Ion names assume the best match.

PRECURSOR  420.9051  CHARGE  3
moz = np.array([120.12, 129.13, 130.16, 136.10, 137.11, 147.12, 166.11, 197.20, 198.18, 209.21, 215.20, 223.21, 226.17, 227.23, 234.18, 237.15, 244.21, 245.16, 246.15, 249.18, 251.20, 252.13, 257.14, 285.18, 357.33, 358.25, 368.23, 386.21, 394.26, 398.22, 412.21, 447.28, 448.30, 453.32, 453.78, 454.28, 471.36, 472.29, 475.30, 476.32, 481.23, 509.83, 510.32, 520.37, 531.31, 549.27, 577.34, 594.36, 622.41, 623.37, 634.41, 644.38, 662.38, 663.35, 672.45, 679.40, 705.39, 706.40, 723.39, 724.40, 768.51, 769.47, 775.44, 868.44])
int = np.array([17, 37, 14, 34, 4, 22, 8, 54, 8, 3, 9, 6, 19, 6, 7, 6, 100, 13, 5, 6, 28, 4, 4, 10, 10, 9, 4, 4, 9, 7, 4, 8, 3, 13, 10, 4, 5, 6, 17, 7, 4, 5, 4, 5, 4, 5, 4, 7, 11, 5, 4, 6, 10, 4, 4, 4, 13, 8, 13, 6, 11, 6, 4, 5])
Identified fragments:
147.12,y1 +K
244.21,y2 +P
357.33,y3 +I
520.37,y4 +Y
768.51,y6 +FT
129.13,y1-H2O
475.30,b4-H2O
622.41,b5-H2O
723.39,b6-H2O
215.20,a2
226.17,y2-H2O or b2-NH3
120.12,imm(F)
136.10,imm(Y)
476.32,b4-H2O iso1
623.37,b5-H2O iso1
724.40,b6-H2O iso1
769.47,y6 iso1
What it could be:
1. EILHFTYIPK [high]
PTMs: none
Elemental formula: C62H93N13O15
Mass error: +1.6 ppm
Explained intensity: 47%
Taxon: Nitrosopumilus maritimus
Measured neutral mass: 1259.693 Da

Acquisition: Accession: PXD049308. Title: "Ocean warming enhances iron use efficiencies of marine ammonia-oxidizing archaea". Biological source: Nitrosopumilus maritimus SCM1. The sample: strain: SCM1; material: whole cells; medium: trace metal clean medium with 1 mM ammonia. Digestion: trypsin. The mass spectrometer used for acquisition was Orbitrap Fusion. Low-resolution MS/MS; allow 0.5 m/z on fragment masses.